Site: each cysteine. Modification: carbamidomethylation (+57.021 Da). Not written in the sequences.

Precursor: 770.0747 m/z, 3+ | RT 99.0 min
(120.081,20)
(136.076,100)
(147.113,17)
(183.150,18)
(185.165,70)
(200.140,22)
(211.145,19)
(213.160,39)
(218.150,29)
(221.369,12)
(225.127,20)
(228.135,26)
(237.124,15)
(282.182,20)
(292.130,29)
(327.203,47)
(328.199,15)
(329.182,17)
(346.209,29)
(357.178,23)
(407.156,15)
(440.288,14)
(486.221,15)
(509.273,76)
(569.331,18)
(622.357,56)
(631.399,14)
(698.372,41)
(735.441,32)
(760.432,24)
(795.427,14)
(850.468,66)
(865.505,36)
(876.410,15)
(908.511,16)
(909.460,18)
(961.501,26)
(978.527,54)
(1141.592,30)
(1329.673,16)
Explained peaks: 147.113 = y1, 218.150 = y2, 346.209 = y3, 509.273 = y4, 622.357 = y5, 735.441 = y6, 850.468 = y7, 978.527 = y8, 1141.592 = y9, 1329.673 = y11, 213.160 = b2, 327.203 = b3, 440.288 = b4, 569.331 = b5, 698.372 = b6, 795.427 = b7, 908.511 = b8, 200.140 = y2-H2O, 328.199 = y3-H2O, 329.182 = y3-NH3, 961.501 = y8-NH3, 185.165 = a2, 183.150 = internal PL-CO, 211.145 = internal PL, 228.135 = internal NL, 282.182 = internal PLA, 292.130 = internal YQ, 357.178 = internal NLE, 407.156 = internal YQD, 486.221 = internal NLEE, 136.076 = Y immonium
Candidates:
  LVNLEEPLASTYQDILYQAK, very strong, 99%
PTMs: none
Formula: C105H166N24O34
Calculated mass: 2307.1998 Da
Cleavages seen: 17 of 19
From protein: Ras GTPase-activating-like protein IQGAP1 (IQGAP1, P46940)
Protein positions: 247-266

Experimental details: Source organism: Homo sapiens. Recorded for this sample: material: kidney tissue; method: LC-MS/MS, Q Exactive HF. The data were collected using HCD fragmentation.